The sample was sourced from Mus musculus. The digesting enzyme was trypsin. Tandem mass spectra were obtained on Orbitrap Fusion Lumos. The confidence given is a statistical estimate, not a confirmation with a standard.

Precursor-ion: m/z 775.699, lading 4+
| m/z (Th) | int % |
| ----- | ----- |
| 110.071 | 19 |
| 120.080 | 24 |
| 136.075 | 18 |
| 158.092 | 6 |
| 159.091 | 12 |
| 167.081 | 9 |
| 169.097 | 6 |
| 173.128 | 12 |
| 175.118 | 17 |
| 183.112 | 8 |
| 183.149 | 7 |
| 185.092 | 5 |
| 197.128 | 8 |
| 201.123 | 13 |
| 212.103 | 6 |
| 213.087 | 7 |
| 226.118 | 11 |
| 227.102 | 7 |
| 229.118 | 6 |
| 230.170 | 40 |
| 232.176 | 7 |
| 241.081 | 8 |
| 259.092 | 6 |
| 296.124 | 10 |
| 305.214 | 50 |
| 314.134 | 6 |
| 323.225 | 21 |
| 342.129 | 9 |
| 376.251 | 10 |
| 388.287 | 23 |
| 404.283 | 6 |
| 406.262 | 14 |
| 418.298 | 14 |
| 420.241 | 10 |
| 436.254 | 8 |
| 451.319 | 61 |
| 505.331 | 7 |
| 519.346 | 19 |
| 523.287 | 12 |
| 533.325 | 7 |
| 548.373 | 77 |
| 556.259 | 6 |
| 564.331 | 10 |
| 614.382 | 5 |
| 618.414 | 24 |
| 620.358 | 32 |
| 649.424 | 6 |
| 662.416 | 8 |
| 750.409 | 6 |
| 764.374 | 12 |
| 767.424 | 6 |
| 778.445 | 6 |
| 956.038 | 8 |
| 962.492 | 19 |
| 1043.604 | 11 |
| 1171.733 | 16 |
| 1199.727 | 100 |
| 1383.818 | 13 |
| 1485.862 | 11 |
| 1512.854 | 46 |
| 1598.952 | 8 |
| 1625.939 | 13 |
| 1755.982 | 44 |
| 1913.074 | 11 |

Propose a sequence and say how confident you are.
[TMTpro]-SIDFK[TMTpro]PSEIEVGVVTVENPK[TMTpro] - confident

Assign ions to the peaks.
1199.727 b5, 548.373 y2, 451.319 y1, 305.214 cleaved tag, 1512.854 b8, 620.358 b3, 120.080 F immonium, 1171.733 a5, 1625.939 b9, 1383.818 b7, 296.124 internal-PSE-18, 662.416 y3, 956.038 b12^2, 505.331 b2, 314.134 internal-PSE, 556.259 internal-PSEIE, 767.424 b4

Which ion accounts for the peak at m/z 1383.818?
mz=1383.818; ion=b7; description=the first 7 residues (SIDFKPS), charge 1+